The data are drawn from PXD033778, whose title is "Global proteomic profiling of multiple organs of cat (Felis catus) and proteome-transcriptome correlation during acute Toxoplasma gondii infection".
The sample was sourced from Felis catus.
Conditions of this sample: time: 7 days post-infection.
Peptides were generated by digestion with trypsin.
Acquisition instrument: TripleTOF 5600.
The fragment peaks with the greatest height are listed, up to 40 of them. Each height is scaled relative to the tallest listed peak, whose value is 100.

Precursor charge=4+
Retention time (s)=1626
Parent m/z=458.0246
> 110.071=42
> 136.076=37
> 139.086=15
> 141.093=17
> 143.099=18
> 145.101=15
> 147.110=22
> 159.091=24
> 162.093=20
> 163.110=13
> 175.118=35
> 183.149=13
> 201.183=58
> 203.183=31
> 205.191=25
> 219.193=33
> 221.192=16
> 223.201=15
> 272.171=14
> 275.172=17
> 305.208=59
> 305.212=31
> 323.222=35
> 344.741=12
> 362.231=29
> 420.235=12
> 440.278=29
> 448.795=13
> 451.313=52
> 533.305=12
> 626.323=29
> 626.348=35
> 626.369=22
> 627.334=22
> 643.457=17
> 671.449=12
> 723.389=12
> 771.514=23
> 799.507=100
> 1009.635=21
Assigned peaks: imm(W) (159.091) | y_1 (175.118) | y_2 (272.171) | cleaved tag (305.212) | a_3 (643.457) | b_3 (671.449) | y_6 (723.389) | a_4 (771.514) | b_4 (799.507) | b_6 (1009.635)
Candidates, best first: {"(itraq8)-RPLQPLPPPAWPR": "very strong"}
Modified residues: an iTRAQ 8-plex tag on the N-terminus | Error: -4.7 ppm | Taxon: Felis catus | Neutral mass: 1828.069 Da | Residues whose order the peaks leave open: R1-L3, P5-L6, P8-W11